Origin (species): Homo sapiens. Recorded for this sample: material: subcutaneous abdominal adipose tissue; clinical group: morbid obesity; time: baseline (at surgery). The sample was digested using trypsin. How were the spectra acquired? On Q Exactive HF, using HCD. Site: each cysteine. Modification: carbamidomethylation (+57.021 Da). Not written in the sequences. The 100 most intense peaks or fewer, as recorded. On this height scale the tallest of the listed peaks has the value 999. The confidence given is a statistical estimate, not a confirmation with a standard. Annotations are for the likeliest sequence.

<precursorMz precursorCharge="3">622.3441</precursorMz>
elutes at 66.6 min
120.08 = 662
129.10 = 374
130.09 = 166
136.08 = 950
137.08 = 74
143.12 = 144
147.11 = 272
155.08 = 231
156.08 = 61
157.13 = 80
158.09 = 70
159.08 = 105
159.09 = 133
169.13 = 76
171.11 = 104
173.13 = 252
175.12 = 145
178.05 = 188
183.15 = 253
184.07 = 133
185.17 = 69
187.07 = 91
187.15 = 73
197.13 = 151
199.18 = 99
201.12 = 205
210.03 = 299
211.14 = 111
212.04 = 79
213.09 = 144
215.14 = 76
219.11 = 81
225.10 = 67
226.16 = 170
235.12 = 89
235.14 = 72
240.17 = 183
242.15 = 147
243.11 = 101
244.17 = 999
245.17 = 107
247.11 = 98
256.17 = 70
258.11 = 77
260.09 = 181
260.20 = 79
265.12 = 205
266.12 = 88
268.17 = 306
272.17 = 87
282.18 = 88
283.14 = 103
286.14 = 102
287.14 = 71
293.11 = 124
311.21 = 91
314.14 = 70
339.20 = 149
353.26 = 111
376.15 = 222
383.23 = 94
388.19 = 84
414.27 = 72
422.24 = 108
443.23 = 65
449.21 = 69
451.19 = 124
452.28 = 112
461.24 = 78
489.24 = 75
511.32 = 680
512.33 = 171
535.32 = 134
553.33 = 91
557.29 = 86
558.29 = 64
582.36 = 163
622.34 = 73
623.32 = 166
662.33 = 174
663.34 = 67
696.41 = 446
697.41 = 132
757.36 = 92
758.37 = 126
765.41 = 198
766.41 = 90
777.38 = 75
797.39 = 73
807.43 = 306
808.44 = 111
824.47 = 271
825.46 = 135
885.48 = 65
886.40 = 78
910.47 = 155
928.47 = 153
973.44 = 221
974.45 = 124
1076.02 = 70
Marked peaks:
mz,ion
129.10,y1-H2O
130.09,y1-NH3
136.08,Imm-Y
137.08,Imm-Y M+1
143.12,a2
147.11,y1
171.11,b2
226.16,y2-H2O
240.17,a3
244.17,y2
245.17,y2 M+1
256.17,y5++
268.17,b3
282.18,internal PIA
314.14,internal QNA
339.20,internal GPIA
376.15,internal PDY
383.23,internal PIAT
414.27,y4
452.28,b5
489.24,internal PDYI
511.32,y5
512.33,y5 M+1
535.32,b6-H2O
553.33,b6
582.36,y6
696.41,y7
697.41,y7 M+1
765.41,b8
807.43,y8-NH3
808.44,y8-NH3 M+1
824.47,y8
910.47,b9-H2O
928.47,b9
Possible peptides:
1. IGPIATPDYIQNAPGLPK (99%)
Modifications: none | Chemical formula: C86H137N21O25 | Calculated mass: 1864.0094 Da | Precursor error: +0.5 ppm | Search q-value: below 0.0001 | Source protein: Acetyl-coenzyme A synthetase, cytoplasmic (ACSS2, Q9NR19) | Location: 639-656 | Organism: Homo sapiens | Measured neutral mass: 1864.010 Da | Stretches of unproven order: I1-G2, I4-A5, P7-D8, G15-L16